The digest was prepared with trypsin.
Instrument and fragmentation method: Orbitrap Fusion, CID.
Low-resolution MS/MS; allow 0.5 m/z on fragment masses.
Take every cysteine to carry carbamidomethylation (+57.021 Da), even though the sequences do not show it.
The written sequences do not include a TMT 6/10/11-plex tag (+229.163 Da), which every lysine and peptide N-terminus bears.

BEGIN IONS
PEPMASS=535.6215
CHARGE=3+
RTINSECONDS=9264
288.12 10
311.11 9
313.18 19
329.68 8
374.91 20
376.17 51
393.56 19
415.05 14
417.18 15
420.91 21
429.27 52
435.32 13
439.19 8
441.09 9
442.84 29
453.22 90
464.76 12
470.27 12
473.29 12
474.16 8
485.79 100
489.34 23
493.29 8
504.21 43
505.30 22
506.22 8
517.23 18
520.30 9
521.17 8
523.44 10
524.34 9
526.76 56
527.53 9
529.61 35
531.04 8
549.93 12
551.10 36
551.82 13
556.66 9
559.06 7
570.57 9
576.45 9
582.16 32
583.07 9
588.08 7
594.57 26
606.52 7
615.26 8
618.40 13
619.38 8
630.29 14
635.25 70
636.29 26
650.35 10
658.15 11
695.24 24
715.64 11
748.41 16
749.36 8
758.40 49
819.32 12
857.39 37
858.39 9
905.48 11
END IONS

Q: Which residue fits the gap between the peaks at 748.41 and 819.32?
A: Here the gap is 70.91, a match for alanine (A) with its residue mass of 71.04.

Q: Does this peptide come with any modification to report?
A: No, nothing to report.

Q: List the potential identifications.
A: {"LDEAQAIMSELR": "almost certain, 99%"}

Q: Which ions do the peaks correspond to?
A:
- 288.12: y2
- 417.18: y3
- 504.21: y4
- 635.25: y5
- 748.41: y6
- 374.91: y6²⁺
- 819.32: y7
- 329.68: b4²⁺
- 857.39: b6
- 429.27: b6²⁺
- 485.79: b7²⁺
- 551.10: b8²⁺
- 630.29: a4
- 758.40: a5
- 529.61: precursor-H2O³⁺
- 636.29: y5 M+1
- 749.36: y6 M+1
- 858.39: b6 M+1

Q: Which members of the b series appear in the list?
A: b4, b6, b7 and b8.

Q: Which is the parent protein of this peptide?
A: Protein WWC3 (WWC3, Q9ULE0), residues 264 to 275.